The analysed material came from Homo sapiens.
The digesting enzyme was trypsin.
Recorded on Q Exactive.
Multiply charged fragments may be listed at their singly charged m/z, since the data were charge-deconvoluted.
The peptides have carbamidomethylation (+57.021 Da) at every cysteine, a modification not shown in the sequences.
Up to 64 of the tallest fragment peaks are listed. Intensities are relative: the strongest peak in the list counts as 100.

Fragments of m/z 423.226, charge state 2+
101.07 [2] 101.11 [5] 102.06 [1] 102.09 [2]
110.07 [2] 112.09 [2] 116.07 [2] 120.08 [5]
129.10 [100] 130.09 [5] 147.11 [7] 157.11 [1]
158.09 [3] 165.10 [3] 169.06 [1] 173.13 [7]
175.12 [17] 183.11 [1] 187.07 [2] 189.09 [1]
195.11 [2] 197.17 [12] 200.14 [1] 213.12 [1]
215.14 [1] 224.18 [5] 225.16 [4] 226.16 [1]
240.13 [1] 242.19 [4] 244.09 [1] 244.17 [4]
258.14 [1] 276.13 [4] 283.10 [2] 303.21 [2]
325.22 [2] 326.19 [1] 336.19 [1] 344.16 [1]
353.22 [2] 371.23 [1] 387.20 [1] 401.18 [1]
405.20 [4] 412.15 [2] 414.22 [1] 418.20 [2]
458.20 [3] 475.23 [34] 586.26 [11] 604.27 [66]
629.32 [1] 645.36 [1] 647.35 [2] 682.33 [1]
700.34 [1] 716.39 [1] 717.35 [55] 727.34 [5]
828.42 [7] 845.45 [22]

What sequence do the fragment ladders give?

The precursor at m/z 423.226, charge 2+, has a neutral mass of 844.437 Da.

Beginning at water plus a proton (19.018), read the y ions from the C-terminus:
y1 175.12: +156.10 = R
y(n) 418.20: +243.08 = perhaps D + Q, or E + N (order unknown)
y(n) 475.23: +57.03 = G
y(n) 604.27: +129.04 = E
y(n) 717.35: +113.08 = L/I
Intact peptide (MH+) less the final y ion: 128.09 = K

Stepping through the b ions from the N-terminus, beginning from a proton (1.007):
b2 242.19: +241.18 = perhaps K + L/I (order unknown)
b3 371.23: +129.04 = E

These steps get as far as KLEG[gap 243.08]R, leaving the gaps open. Any L could be I.

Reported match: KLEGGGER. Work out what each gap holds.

GGE weighs 243.086, for the gap of 243.08.
Total: 844.440 Da calculated, 844.437 Da from the precursor.

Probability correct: 0.99
Interpreted peaks: 175.12 = y1 | 418.20 = y4 | 475.23 = y5 | 604.27 = y6 | 717.35 = y7 | 242.19 = b2 | 371.23 = b3 | 157.11 = y1-H2O | 158.09 = y1-NH3 | 344.16 = y3-NH3 | 401.18 = y4-NH3 | 458.20 = y5-NH3 | 586.26 = y6-H2O | 224.18 = b2-H2O | 225.16 = b2-NH3 | 353.22 = b3-H2O | 101.11 = a1 | 414.22 = p-H2O²⁺ | 845.45 = p | 169.06 = internal-EG-H2O | 187.07 = internal-EG | 244.09 = internal-EGG | 102.06 = Imm-E | 112.09 = Imm-R-NH3